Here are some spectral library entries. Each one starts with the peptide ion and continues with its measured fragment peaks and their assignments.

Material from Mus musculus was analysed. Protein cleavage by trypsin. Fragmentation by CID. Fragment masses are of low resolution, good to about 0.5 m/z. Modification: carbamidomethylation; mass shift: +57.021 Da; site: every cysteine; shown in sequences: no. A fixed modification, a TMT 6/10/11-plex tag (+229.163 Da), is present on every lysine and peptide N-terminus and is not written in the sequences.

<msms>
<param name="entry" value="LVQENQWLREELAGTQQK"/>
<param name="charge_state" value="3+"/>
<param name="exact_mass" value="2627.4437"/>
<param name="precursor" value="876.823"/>
<masses>315.3 343.4 376.3 442.3 504.3 505.3 564.5 570.4 615.1 621.4 632.4 686.1 694.9 699.3 700.3 730.1 733.3 734.3 749.5 751.3 755.1 763.7 772.1 773.7 790.2 791.3 810.8 813.4 814.5 817.3 819.8 824.0 824.9 828.1 835.6 841.9 843.5 844.7 850.1 851.0 852.4 853.5 854.6 856.0 859.9 861.4 862.4 863.5 865.3 868.0 871.1 884.3 885.0 885.9 903.7 908.9 912.0 919.8 920.4 941.3 942.4 948.5 949.9 956.4 957.5 965.8 974.4 975.6 977.4 990.3 998.7 999.6 1021.1 1030.3 1055.2 1063.2 1064.0 1072.6 1085.7 1086.7 1094.5 1103.3 1104.4 1127.6 1128.6 1136.4 1144.1 1200.5 1227.1 1228.2 1229.1 1229.9 1232.6 1233.7 1235.5 1236.5 1237.9 1240.5 1241.6 1242.5</masses>
<heights>3.4 11.5 11.1 7.4 7.7 3.9 3.5 4.9 3.1 2.9 7.2 3.6 6.9 25.9 4.4 2.8 7.3 2.9 3.5 5.6 5.3 10.2 3.7 3.7 29.2 6.4 3.5 6.1 9.5 2.8 5.1 5.0 7.0 55.7 5.8 7.3 3.1 15.2 3.7 13.0 3.2 4.5 3.5 37.0 7.8 26.4 34.4 2.9 13.5 4.2 70.6 8.0 8.6 3.1 2.9 3.2 3.4 13.0 20.2 9.1 3.1 9.0 3.0 3.4 3.1 38.1 12.7 13.8 5.7 2.8 5.8 6.0 2.7 10.8 3.1 14.2 3.3 3.4 6.5 2.8 29.1 3.7 3.1 25.7 5.1 9.9 51.8 30.9 4.1 17.6 8.7 4.1 5.8 3.1 5.9 100.0 92.5 5.8 5.0 4.4</heights>
<ion>"a1" "b1" "y1" "b2" "y2" "" "" "b3" "" "" "y3" "" "y10²⁺" "b4 or b9²⁺" "" "" "y4" "y4 isotope" "" "" "" "b10²⁺" "" "" "y5" "y5 isotope" "" "b5" "" "" "" "" "" "b11²⁺" "" "" "" "y12²⁺" "" "" "" "" "" "" "" "y6" "" "" "" "" "parent-H2O³⁺" "" "" "" "" "" "" "" "b13²⁺" "b6" "b6 isotope" "b14²⁺" "" "" "" "y14²⁺" "y7" "" "" "" "" "" "" "y15²⁺" "" "b16²⁺" "" "" "" "" "y16²⁺" "" "" "b7" "b7 isotope" "" "y17²⁺" "" "" "" "" "" "y9" "y9 isotope" "" "" "" "b8" "b8 isotope" ""</ion>
</msms>
Assignment confidence: almost certain, 99%

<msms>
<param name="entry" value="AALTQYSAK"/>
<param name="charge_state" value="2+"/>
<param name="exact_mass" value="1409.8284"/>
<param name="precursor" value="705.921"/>
<masses>230.2 286.8 301.1 344.0 372.2 376.2 377.2 393.2 399.8 400.5 402.3 443.2 447.2 482.3 483.2 485.2 493.1 521.5 534.1 561.8 572.3 573.2 586.1 586.9 591.2 593.1 601.5 603.0 604.1 605.5 606.4 607.4 614.1 614.9 615.7 621.1 622.1 633.9 640.4 651.1 652.1 653.5 658.4 659.3 661.6 665.2 669.9 670.8 672.4 673.7 674.9 675.6 679.9 680.7 681.9 682.6 683.7 684.6 685.4 687.0 687.9 690.0 691.1 692.0 694.1 696.8 697.9 699.6 701.4 713.9 798.4 799.3 800.3 825.1 841.3 877.3 886.1 887.2 919.2 926.2 928.0 929.1 930.1 964.1 1009.0 1018.3 1035.4 1039.3 1042.0 1075.1 1110.4 1111.3 1181.4 1252.3 1253.3 1254.3 1255.3 1256.3 1257.1 1317.4</masses>
<heights>7.7 3.8 4.9 5.0 11.6 17.0 4.8 5.7 9.6 19.2 4.3 5.8 9.1 28.2 11.9 22.8 3.7 6.7 13.2 5.6 10.3 5.7 9.6 13.1 6.7 3.9 4.6 4.3 10.6 4.2 5.7 3.7 12.6 3.9 11.2 4.4 6.5 3.8 3.6 12.6 41.3 12.9 13.1 12.6 5.8 4.5 6.5 25.4 10.4 57.4 11.7 7.4 7.6 16.2 5.0 6.2 21.8 15.4 8.0 3.9 7.7 6.5 100.0 6.8 14.2 59.8 11.1 18.5 4.7 10.5 16.3 14.0 3.8 7.5 5.8 9.6 6.2 4.1 4.7 25.2 6.6 28.2 4.2 9.3 4.3 3.6 5.6 6.5 7.4 5.5 8.3 3.8 10.8 8.7 12.7 8.1 11.5 14.0 4.3 8.7</heights>
<ion>"" "" "b1" "a2" "b2" "y1" "y1 isotope" "" "" "" "" "" "y2" "" "" "b3" "" "" "y3" "" "" "" "b4" "" "" "" "" "" "" "" "" "" "" "" "" "" "" "" "" "" "" "" "" "" "" "" "" "" "" "" "" "" "" "" "" "" "" "" "" "" "" "" "" "" "" "parent-H2O²⁺" "" "" "" "" "" "" "" "" "" "b6" "" "" "" "y6" "" "" "" "" "" "" "b8" "" "" "" "y8" "y8 isotope" "" "" "" "" "" "" "" ""</ion>
</msms>
Assignment confidence: almost certain, 99%

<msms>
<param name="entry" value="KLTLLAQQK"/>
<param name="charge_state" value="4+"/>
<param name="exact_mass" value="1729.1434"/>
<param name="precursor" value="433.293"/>
<masses>200.1 201.1 230.2 240.1 243.9 248.3 252.7 257.2 275.1 276.2 277.2 278.2 279.1 299.8 304.6 307.5 308.2 311.2 313.1 314.1 316.8 318.1 328.2 330.2 335.2 343.5 345.2 352.2 359.3 366.9 367.6 372.7 375.4 376.2 377.2 379.0 387.2 389.0 390.1 392.0 397.1 398.2 398.9 400.3 402.1 403.4 404.3 405.1 407.2 409.6 410.7 411.7 412.9 415.2 416.4 417.3 418.2 419.0 420.0 421.2 422.0 424.5 425.4 426.9 427.7 428.4 429.1 446.6 452.3 453.0 457.9 463.2 487.2 503.1 504.2 505.3 513.3 514.4 523.1 533.4 534.3 548.9 549.9 551.0 558.3 559.1 570.0 570.8 571.9 613.9 615.3 632.3</masses>
<heights>7.9 1.2 12.3 2.8 5.2 1.8 11.2 2.6 1.6 2.7 1.6 1.8 2.5 3.5 1.4 4.3 18.3 2.8 2.5 1.2 17.2 1.4 2.1 1.1 5.3 20.8 1.2 5.4 1.4 65.5 2.4 12.2 4.1 46.4 7.4 1.3 1.3 1.9 1.4 1.5 1.2 2.0 2.0 4.0 2.6 2.9 1.1 2.9 1.3 54.4 1.3 2.4 2.8 25.6 4.1 1.7 2.3 1.7 3.5 1.0 1.7 26.7 1.0 3.4 2.3 5.1 1.3 4.8 37.7 3.0 19.2 1.4 4.4 1.7 49.3 7.3 1.5 90.7 1.1 2.3 1.3 2.1 100.0 1.3 8.1 1.3 1.0 1.2 1.0 31.5 11.8 1.6</heights>
<ion>"" "" "" "" "" "" "y2²⁺" "" "" "" "" "" "" "" "" "" "" "" "" "" "y3²⁺" "" "" "" "" "" "" "" "" "" "" "" "" "y1" "y1 isotope" "" "" "" "" "" "" "" "" "" "" "" "" "" "" "" "" "" "" "" "" "" "" "" "" "" "" "" "" "" "" "" "" "" "" "" "b4²⁺" "" "" "" "y2" "y2 isotope" "" "b5²⁺" "" "" "" "" "b6²⁺" "" "" "" "" "" "" "b7²⁺" "y3-NH3" ""</ion>
</msms>
Assignment confidence: highly likely, 95%